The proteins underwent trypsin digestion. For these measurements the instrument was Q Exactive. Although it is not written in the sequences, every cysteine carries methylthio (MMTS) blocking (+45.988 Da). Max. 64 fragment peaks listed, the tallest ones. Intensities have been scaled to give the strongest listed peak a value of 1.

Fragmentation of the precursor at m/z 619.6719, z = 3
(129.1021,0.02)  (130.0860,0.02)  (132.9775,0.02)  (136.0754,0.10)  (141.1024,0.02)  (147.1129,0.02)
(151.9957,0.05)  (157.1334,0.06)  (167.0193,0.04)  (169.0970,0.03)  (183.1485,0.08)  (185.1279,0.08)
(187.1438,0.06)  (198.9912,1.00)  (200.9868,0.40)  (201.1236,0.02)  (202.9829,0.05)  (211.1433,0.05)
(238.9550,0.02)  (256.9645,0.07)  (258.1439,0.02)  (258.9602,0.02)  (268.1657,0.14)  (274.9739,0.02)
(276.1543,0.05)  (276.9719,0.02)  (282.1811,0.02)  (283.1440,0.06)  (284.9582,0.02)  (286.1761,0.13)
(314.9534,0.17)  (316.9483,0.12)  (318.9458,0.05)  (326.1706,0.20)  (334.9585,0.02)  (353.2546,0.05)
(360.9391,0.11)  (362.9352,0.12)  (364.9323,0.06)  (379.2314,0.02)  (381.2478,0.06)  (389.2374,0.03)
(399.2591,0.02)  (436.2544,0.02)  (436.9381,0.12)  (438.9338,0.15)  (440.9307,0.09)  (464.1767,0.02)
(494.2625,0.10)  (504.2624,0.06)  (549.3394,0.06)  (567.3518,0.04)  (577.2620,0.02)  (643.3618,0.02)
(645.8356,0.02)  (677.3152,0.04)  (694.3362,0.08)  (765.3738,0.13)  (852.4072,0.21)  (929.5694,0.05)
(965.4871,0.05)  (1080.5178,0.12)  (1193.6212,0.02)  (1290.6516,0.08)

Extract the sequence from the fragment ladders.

The precursor, m/z 619.6719 with charge state 3+, has neutral mass 1855.994 Da.

Starting from water plus a proton (19.018), the y series reads from the C-terminus:
y1 147.1129: +128.0951 = K
y2 276.1543: +129.0414 = E
y3 389.2374: +113.0831 = L/I
y4 504.2624: +115.0250 = D
y5 694.3362: +190.0738 = W(+3.99)
y6 765.3738: +71.0376 = A
y7 852.4072: +87.0334 = S
y8 965.4871: +113.0799 = L/I
y9 1080.5178: +115.0307 = D
y11 1290.6516: +210.1338 = a gap that may be L/I + P (this step gives no order)
From the last y ion up to MH+: 566.35 = an unread stretch

b ladder (N-terminus first), start = proton (1.007):
b2 185.1279: +184.1206 = a gap that may be A + L/I (this step gives no order)
b3 286.1761: +101.0482 = T
b4 399.2591: +113.0830 = L/I
b6 567.3518: +168.0927 = a gap that may be A + P (this step gives no order)

So far the sequence reads [184.1206]TL[168.0927][210.1338]DLSAW(kyn)DLEK, with masses in place of the unread parts. Read L as L or I.

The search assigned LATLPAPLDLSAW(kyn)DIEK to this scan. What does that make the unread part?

The gap of 184.1206 is LA, calculated 184.121.
The gap of 168.0927 is PA, calculated 168.090.
The gap of 210.1338 is PL, calculated 210.137.
Total: 1855.993 Da calculated, 1855.994 Da from the precursor.

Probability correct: 0.90
Fragment assignments: y1 = 147.11, y2 = 276.15, y3 = 389.24, y4 = 504.26, y5 = 694.34, y6 = 765.37, y7 = 852.41, y8 = 965.49, y9 = 1080.52, y11 = 1290.65, y11^2 = 645.84, b2 = 185.13, b3 = 286.18, b4 = 399.26, b6 = 567.35, y1-H2O = 129.10, y1-NH3 = 130.09, y2-H2O = 258.14, y5-NH3 = 677.32, b3-H2O = 268.17, b4-H2O = 381.25, b6-H2O = 549.34, a2 = 157.13, internal-LPA = 282.18, internal-PLD = 326.17, internal-LPAP = 379.23, internal-SAW(kyn)D = 464.18, internal-PAPLD = 494.26